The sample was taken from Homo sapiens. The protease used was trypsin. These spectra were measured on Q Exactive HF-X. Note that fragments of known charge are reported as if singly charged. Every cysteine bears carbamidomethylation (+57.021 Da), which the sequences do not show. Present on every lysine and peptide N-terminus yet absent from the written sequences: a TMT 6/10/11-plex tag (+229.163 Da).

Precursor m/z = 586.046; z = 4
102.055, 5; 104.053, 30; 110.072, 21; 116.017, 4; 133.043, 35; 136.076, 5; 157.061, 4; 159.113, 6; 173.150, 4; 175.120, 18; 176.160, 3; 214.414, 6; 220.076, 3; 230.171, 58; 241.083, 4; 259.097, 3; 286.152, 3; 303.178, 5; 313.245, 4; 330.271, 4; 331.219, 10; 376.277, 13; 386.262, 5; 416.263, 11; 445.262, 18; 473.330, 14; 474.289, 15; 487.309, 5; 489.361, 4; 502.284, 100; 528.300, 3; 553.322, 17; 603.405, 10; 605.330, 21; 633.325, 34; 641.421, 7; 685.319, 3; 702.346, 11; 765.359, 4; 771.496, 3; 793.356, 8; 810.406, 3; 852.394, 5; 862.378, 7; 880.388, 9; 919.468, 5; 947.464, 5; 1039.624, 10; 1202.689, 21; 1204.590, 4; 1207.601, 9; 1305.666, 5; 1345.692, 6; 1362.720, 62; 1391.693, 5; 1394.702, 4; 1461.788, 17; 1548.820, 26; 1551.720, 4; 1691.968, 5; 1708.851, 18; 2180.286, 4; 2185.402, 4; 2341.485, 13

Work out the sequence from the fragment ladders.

The precursor is at m/z 586.046, its charge is 4+, and its neutral mass is 2340.155 Da.

Take water plus a proton (19.018) as the start and read the y series from the C-terminus:
y1 175.120: +156.102 = R
y2 303.178: +128.058 = Q
y3 416.263: +113.085 = L/I
y4 553.322: +137.059 = H
y6 1039.624: +486.302 = perhaps E + K(+229.16) (order unknown)
y7 1202.689: +163.065 = Y
y8 1362.720: +160.031 = C(+57.02)
y9 1461.788: +99.068 = V
y10 1548.820: +87.032 = S
y11 1708.851: +160.031 = C(+57.02)
Last y -> MH+ (whole peptide): 632.31 = an open gap

b ions read from the N-terminal end; the starting point is a proton (1.007):
b1 331.219: +330.212 = T with the terminal +229.16
b2 445.262: +114.043 = N
b3 502.284: +57.022 = G
b4 633.325: +131.041 = M
b5 793.356: +160.031 = C(+57.02)
b6 880.388: +87.032 = S

Partial sequence: TNGMCSVCY(486.302 Da)HLQR. I and L are not distinguished.

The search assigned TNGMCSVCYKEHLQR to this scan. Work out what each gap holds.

- K(tmt)E: calculated 486.300, observed 486.302
Peptide mass: 2340.154 Da (calculated).

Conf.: 0.99
Fragment matches:
| m/z | ion |
|---|---|
| 102.055 | imm E |
| 104.053 | imm M |
| 110.072 | imm H |
| 133.043 | imm C(cam) |
| 136.076 | imm Y |
| 175.120 | y1 |
| 230.171 | whole tag |
| 286.152 | y2-NH3 |
| 303.178 | y2 |
| 331.219 | b1 |
| 416.263 | y3 |
| 445.262 | b2 |
| 474.289 | a3 |
| 487.309 | internal KE |
| 502.284 | b3 |
| 553.322 | y4 |
| 605.330 | a4 |
| 633.325 | b4 |
| 765.359 | a5 |
| 793.356 | b5 |
| 810.406 | internal CYKE |
| 852.394 | a6 |
| 862.378 | b6-H2O |
| 880.388 | b6 |
| 1039.624 | y6 |
| 1202.689 | y7 |
| 1345.692 | y8-NH3 |
| 1362.720 | y8 |
| 1461.788 | y9 |
| 1548.820 | y10 |
| 1708.851 | y11 |